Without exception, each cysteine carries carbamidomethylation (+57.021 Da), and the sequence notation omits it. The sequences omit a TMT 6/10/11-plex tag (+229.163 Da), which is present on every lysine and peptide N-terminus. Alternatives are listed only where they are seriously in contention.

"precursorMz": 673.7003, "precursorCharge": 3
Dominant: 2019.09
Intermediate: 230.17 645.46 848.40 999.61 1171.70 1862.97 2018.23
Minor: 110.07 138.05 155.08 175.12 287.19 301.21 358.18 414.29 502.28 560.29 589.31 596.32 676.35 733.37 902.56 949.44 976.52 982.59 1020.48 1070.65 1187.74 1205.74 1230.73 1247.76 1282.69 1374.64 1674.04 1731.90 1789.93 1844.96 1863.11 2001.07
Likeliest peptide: GSGASSGDTAPAADKLR, almost certain
Mods: only the fixed ones
Intensity explained: 61%
Neutral mass: 2018.079 Da
Stretches of unproven order: S2-A4, A12-D14
Marked peaks: y1 = 175.12, cleaved tag = 230.17, b1 = 287.19, b4 = 502.28, b5 = 589.31, y3 = 645.46, b6 = 676.35, b7 = 733.37, b8 = 848.40, y6 = 902.56, b9 = 949.44, y7-NH3 = 982.59, y7 = 999.61, b10 = 1020.48, y8 = 1070.65, y9 = 1171.70, b14 = 1374.64, b15 = 1731.90, parent = 2019.09

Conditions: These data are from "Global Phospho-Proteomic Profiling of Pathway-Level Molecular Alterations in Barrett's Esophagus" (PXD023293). Sample organism: Homo sapiens. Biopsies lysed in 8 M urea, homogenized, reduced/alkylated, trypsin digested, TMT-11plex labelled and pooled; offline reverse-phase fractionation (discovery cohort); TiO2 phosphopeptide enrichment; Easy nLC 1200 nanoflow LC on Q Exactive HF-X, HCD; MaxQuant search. The sample: material: esophageal biopsy; multiplexed: Barrett's esophagus, paired adjacent normal and non-Barrett's control biopsies. Digestion was done with trypsin. Spectrometer: Q Exactive HF-X. Note that fragments of known charge are reported as if singly charged.